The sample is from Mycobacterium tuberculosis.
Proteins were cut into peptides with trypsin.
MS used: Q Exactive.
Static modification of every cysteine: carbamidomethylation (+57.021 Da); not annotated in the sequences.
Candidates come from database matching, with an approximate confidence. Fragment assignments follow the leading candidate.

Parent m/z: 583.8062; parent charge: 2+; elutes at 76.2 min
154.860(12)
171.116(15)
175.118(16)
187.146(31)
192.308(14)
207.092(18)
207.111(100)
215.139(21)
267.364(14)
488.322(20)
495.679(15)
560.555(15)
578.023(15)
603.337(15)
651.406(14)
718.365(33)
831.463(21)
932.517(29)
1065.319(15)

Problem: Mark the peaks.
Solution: 175.118 is y1 | 187.146 is int TL-CO | 207.111 is a2 | 215.139 is int TL | 488.322 is y4 | 603.337 is y5 | 718.365 is y6 | 831.463 is y7 | 932.517 is y8

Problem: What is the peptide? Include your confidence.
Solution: SFTLDDLSLR 99%

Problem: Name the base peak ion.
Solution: For m/z 207.111, the assignment is a2: the first 2 residues (SF), charge 1+, minus CO.

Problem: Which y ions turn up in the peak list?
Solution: y1, y4, y5, y6, y7 and y8.

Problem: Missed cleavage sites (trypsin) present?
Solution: Missed cleavages: none.

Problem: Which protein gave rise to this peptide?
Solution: DNA polymerase I (polA, P9WNU5), residues 433 to 442.